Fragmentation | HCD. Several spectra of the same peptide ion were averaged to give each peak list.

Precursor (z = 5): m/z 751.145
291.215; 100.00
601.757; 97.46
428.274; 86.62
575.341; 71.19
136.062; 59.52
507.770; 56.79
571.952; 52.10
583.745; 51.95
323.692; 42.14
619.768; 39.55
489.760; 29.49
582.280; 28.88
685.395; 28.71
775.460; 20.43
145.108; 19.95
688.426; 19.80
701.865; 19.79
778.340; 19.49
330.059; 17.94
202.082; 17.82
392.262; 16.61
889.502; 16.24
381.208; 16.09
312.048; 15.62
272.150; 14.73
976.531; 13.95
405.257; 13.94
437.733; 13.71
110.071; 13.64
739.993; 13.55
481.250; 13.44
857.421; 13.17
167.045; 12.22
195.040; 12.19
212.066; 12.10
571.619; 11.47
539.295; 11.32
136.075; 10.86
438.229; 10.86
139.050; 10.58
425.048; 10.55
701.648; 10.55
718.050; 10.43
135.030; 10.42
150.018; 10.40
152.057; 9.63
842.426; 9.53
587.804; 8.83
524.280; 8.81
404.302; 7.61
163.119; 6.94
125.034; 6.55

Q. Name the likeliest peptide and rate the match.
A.
1. [iTRAQ4plex]-NK[iTRAQ4plex]DNNSSDK[iTRAQ4plex]YDC[Carbamidomethyl]NDDDNNNTSNSLFHK[iTRAQ4plex] (0.99)

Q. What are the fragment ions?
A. imm. H at 110.071, imm. Y at 136.075, cleaved tag at 145.108, int NS at 202.082, y(1) at 291.215, b(3)^2+ at 323.692, y(2) at 428.274, b(5)^2+ at 437.733, b(5)^2+ isotope at 438.229, b(6)^2+ at 481.250, y(8)^2+ at 539.295, b(11)^3+ at 571.952, y(3) at 575.341, b(8)^2+ at 582.280, y(9)-17^2+ at 587.804, y(4) at 688.426, b(14)^3+ at 701.648, b(15)^3+ at 739.993, y(5) at 775.460, b(16)^3+ at 778.340, b(11)^2+ at 857.421, y(6) at 889.502, y(7) at 976.531

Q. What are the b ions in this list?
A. b3, b5, b6, b8, b11, b14, b15 and b16.

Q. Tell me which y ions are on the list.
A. y1, y2, y3, y4, y5, y6, y7 and y8.

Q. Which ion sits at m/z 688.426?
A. The ion at m/z 688.426 is y(4), corresponding to the last 4 residues (LFHK), charge 1+.